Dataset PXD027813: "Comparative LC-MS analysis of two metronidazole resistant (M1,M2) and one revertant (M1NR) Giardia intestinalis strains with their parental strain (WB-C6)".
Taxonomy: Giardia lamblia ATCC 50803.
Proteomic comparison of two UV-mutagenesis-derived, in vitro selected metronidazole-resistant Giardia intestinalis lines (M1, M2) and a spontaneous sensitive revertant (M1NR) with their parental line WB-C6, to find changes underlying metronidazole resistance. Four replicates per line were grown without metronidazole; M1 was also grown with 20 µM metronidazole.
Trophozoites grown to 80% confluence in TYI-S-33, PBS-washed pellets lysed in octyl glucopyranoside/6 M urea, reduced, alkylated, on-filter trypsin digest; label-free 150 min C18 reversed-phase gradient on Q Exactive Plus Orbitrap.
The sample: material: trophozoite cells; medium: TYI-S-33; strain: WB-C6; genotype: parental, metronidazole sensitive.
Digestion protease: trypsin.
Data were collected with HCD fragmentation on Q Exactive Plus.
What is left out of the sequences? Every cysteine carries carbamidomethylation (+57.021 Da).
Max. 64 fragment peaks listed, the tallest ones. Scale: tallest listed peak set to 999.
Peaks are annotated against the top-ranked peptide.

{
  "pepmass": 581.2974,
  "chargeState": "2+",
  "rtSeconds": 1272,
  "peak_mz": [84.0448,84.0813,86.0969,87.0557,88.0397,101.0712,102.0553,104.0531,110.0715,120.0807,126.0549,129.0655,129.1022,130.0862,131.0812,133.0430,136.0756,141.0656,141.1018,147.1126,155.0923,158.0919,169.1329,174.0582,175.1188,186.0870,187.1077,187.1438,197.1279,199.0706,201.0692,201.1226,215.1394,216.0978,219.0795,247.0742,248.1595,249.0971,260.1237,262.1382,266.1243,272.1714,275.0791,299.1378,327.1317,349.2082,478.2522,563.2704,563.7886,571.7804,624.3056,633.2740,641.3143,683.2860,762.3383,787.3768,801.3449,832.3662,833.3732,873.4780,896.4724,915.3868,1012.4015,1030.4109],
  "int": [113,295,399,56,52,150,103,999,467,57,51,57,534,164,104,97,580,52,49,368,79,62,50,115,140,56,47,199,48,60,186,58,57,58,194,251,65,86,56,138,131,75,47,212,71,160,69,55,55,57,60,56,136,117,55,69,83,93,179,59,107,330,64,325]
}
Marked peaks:
84.0448	immonium Q-NH3
84.0813	immonium K-NH3
86.0969	immonium L/I
88.0397	immonium D
101.0712	immonium Q
110.0715	immonium H
129.1022	y1-H2O
130.0862	y1-NH3
136.0756	immonium Y
147.1126	y1
249.0971	b2-NH3
260.1237	internal TAS
262.1382	y2
266.1243	b2
624.3056	b6
787.3768	b7
896.4724	y8
Peptide candidates: {"HQTASVYIDK": "99%"}
Molecular formula: C51H80N14O17; Monoisotopic mass: 1160.5826 Da; Precursor error: -2.0 ppm; Matched intensity: 40%; Backbone bonds with an ion: 5 of 9; Protein match: Uncharacterized protein (GL50803_0016342, A8BES0); Residues: 267-276; Protein's organism: Giardia intestinalis; Precursor neutral mass: 1160.580 Da